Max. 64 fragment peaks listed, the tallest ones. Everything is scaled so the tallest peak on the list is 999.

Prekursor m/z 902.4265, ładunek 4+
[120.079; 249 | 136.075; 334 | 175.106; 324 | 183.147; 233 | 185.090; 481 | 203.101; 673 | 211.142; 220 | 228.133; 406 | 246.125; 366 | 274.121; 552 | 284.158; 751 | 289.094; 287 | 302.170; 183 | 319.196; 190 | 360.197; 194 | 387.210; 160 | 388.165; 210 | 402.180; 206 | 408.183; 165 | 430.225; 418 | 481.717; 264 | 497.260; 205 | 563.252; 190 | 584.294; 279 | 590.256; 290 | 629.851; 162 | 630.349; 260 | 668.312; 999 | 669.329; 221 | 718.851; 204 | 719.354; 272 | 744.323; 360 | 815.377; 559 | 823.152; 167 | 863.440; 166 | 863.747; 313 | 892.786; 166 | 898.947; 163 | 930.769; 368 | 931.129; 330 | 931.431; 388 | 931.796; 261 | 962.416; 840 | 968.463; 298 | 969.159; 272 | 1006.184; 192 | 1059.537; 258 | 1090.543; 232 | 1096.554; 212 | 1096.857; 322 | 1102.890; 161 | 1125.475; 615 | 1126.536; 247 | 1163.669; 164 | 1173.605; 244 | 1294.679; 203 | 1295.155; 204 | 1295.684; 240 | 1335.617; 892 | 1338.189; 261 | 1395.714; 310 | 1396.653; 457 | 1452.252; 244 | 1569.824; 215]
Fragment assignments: y3 (360.197) | y4 (497.260) | y5 (584.294) | y6 (744.323) | y7++ (408.183) | y8 (962.416) | y8++ (481.717) | y9 (1125.475) | y9++ (563.252) | y11 (1335.617) | y11++ (668.312) | y12++ (718.851) | y19++ (1059.537) | y26+++ (930.769) | y27+++ (968.463) | b2 (203.101) | b3 (302.170) | b4 (430.225) | b5 (590.256) | b2-H2O (185.090) | b3-H2O (284.158) | a2 (175.106) | internal-PL-CO (183.147) | internal-PL (211.142) | internal-VQ (228.133) | internal-C[+57.0215]L-CO (246.125) | internal-C[+57.0215]L (274.121) | internal-QC[+57.0215] (289.094) | internal-VQC[+57.0215] (388.165) | internal-QC[+57.0215]L (402.180) | Imm-F (120.079) | Imm-Y (136.075) | y12++ M+1 (719.354)
Best match: TTVQC[+57.0215]LLDSGADINRPNVSGATPLYFAC[+57.0215]SHGQR via the M+1 peak [40%]; alternatively TTVQC[+57.0215]LLDSGADIN[+0.9840]RPNVSGATPLYFAC[+57.0215]SHGQR [25%]; alternatively TTVQC[+57.0215]LLDSGADINRPN[+0.9840]VSGATPLYFAC[+57.0215]SHGQR [25%]
Protein: E3 ubiquitin-protein ligase HACE1 (HACE1, Q8IYU2); Species: Homo sapiens; Measured neutral mass: 3605.677 Da (M+1 peak)

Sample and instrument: Species sampled: Homo sapiens. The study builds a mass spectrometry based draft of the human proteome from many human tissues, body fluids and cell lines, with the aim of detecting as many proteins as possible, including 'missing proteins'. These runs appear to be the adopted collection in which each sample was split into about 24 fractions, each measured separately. Proteins were cut into peptides with trypsin. The technique used to fragment the peptides was HCD.